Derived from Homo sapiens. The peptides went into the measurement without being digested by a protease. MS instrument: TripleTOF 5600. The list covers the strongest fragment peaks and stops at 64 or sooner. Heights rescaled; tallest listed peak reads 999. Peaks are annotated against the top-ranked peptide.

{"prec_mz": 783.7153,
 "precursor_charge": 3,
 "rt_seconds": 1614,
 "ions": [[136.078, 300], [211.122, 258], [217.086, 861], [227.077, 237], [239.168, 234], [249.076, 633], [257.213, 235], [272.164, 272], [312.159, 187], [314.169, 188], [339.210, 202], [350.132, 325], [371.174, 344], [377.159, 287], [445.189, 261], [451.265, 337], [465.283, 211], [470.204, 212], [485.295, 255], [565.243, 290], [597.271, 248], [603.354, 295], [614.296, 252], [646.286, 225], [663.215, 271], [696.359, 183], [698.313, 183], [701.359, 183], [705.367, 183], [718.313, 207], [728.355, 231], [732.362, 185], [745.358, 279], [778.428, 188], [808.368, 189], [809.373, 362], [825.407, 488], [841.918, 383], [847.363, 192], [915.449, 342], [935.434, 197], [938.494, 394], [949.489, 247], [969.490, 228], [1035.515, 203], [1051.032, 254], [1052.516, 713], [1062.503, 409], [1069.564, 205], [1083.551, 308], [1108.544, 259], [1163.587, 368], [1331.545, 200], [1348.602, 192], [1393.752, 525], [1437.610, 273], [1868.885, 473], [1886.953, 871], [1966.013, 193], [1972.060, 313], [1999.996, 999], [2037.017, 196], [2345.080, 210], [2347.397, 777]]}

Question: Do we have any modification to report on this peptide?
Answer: No modifications to list.

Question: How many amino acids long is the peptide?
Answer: The peptide has 21 residues.

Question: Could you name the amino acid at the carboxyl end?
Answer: It is aspartate (D).

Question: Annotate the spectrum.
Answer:
249.076,y2
696.359,b6
825.407,b7
938.494,b8
1052.516,b9
1393.752,b12
841.918,b15^2+
915.449,b16^2+
1886.953,b17
1999.996,b18
1051.032,b19^2+
1108.544,b20^2+
445.189,y4-H2O
808.368,b7-NH3
1035.515,b9-NH3
1163.587,b10-NH3
1868.885,b17-H2O

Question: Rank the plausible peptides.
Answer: PLKNQDEINKNVMSAFGLTDD
Chance of being right: 0.99

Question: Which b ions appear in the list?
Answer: b6, b7, b8, b9, b12, b15, b16, b17, b18, b19 and b20.

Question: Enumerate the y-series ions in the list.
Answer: y2.

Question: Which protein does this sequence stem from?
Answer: Protein TFG (TFG, Q92734), residues 170 to 190.